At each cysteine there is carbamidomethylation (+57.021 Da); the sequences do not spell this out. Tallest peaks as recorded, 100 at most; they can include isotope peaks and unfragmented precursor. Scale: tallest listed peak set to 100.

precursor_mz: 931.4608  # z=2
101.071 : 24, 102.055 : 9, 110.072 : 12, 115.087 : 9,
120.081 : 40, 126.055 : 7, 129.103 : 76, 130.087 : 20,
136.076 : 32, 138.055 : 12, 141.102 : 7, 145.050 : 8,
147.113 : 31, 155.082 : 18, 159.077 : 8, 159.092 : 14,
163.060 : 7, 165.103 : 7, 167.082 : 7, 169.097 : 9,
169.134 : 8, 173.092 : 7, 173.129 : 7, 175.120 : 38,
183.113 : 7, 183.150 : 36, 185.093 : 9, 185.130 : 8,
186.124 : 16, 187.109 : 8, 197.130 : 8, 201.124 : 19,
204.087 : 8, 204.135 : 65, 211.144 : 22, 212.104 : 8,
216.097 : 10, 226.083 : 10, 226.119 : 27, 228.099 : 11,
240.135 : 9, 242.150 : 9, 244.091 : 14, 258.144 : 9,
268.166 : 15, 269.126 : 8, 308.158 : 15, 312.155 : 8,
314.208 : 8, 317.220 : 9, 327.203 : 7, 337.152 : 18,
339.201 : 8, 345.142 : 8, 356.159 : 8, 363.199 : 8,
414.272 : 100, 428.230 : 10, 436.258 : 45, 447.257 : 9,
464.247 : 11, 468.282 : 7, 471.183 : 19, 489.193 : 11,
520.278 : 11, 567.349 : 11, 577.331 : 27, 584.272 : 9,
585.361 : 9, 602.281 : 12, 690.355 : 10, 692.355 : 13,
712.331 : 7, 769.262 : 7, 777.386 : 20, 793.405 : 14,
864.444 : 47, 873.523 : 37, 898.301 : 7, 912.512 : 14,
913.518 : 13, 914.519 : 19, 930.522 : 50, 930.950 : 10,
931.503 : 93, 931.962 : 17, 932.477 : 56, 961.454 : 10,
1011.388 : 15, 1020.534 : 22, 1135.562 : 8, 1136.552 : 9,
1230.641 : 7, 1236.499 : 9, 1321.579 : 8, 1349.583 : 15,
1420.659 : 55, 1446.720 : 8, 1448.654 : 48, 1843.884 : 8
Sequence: ATNESEDEIPQLVPIGK and a sodium ion in place of a proton (+21.982 Da), position not fixed by the fragments, probability 0.90
Organism: Homo sapiens
Labelled peaks:
101.07: Q immonium
102.06: E immonium
129.10: y1-H2O
130.09: y1-NH3
147.11: y1
155.08: b2-H2O
173.09: b2
186.12: y2-H2O
187.11: y2-NH3
204.14: y2
268.17: int. PIG
269.13: b3-H2O
317.22: y3
339.20: int. IPQ
345.14: int. TNE
414.27: y4
769.26: b7
898.30: b8
1011.39: b9
1236.50: b11
1349.58: b12
1420.66: a13
1448.65: b13

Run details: organism=Homo sapiens. Conditions of this sample: strain: HCT116 RAD21-mAID-mClover OsTIR1; material: chromatin-bound protein immunoprecipitate. The sample was digested using trypsin. Mass spectrometer: Q Exactive. Fragment peaks have been charge-reduced to 1+ wherever their charge could be determined.